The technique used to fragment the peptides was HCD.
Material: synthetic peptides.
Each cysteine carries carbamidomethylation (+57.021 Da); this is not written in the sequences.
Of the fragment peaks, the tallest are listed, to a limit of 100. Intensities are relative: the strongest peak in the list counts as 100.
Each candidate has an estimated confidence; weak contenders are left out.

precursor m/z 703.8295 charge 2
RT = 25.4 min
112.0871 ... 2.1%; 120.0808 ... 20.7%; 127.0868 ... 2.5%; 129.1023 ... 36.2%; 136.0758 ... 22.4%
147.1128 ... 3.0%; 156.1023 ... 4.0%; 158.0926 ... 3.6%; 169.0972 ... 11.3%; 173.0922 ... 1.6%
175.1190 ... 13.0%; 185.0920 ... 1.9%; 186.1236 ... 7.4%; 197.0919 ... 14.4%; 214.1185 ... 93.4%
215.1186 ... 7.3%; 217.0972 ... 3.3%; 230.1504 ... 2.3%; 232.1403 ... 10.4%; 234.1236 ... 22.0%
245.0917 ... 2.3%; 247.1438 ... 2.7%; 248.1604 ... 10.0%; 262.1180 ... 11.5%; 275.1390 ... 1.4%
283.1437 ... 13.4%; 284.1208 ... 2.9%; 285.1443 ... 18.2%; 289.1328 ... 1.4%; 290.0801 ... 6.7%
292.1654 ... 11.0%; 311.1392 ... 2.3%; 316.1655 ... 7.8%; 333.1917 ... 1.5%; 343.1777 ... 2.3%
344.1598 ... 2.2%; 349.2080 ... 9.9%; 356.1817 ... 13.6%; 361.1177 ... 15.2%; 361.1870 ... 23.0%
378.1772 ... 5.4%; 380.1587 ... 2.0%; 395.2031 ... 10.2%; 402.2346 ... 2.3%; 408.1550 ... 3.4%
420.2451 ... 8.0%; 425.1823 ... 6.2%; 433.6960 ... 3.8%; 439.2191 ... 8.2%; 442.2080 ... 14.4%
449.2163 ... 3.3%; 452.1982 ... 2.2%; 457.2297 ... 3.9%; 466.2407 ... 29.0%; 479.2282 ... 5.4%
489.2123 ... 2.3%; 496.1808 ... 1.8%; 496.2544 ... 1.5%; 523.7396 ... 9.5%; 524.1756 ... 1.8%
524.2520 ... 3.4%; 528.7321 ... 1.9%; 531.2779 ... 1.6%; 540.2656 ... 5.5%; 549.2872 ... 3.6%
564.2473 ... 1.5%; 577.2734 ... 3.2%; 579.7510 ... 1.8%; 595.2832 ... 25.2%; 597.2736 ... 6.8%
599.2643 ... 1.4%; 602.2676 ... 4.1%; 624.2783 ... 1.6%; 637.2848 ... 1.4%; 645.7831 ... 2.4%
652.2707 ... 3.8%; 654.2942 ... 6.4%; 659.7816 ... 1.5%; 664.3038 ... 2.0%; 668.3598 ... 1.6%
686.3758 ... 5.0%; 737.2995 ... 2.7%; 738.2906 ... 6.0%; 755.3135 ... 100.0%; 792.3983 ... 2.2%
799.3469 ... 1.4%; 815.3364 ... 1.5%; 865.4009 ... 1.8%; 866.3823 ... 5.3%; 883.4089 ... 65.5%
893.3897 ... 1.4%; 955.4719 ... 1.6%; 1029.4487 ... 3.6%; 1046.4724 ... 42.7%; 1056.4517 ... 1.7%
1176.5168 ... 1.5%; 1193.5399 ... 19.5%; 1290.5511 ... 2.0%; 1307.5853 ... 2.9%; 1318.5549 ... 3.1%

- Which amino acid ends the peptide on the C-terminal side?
  R, that is, arginine.

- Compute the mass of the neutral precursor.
  1405.644 Da [(m/z − 1.00728) × 2].

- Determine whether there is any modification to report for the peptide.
  None.

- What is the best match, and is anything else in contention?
  VNFYKCEAYGR, confident

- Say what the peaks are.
  y1 +R: 175.1190
y2 +G: 232.1403
y3 +Y: 395.2031
y4 +A: 466.2407
y5 +E: 595.2832
y6 +C: 755.3135
y7 +K: 883.4089
y7 2+: 442.2080
y8 +Y: 1046.4724
y8 2+: 523.7396
y9 +F: 1193.5399
y9 2+: 597.2736
y10 +N: 1307.5853
y10 2+: 654.2942
b2 +VN: 214.1185
b3 +F: 361.1870
b4 +Y: 524.2520
y1-NH3: 158.0926
y3-NH3: 378.1772
y4-NH3: 449.2163
y5-H2O: 577.2734
y6-H2O: 737.2995
y6-NH3: 738.2906
y7-H2O: 865.4009
y7-NH3: 866.3823
y7-NH3 2+: 433.6960
y8-NH3: 1029.4487
y9-NH3: 1176.5168
y10-NH3: 1290.5511
y10-NH3 2+: 645.7831
b2-NH3: 197.0919
b3-H2O: 343.1777
b3-NH3: 344.1598
b9-NH3 2+: 579.7510
a2: 186.1236
a3: 333.1917
a4: 496.2544
internal NF-CO: 234.1236
internal NF: 262.1180
internal FY-CO: 283.1437
internal KC: 289.1328
internal CE: 290.0801
internal YK: 292.1654
internal FY: 311.1392
internal CEA: 361.1177
internal NFY: 425.1823
internal YKC: 452.1982
internal KCEA: 489.2123
internal FYKC: 599.2643
immonium R-NH3: 112.0871
immonium F: 120.0808
immonium Y: 136.0758

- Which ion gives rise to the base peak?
  The annotation at m/z 755.3135 is y6, which stands for the last 6 residues (CEAYGR), charge 1+.

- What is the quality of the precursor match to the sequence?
  Calculation gives m/z 703.8297, hence an error of -0.3 ppm.

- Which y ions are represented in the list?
  y1, y2, y3, y4, y5, y6, y7, y8, y9 and y10.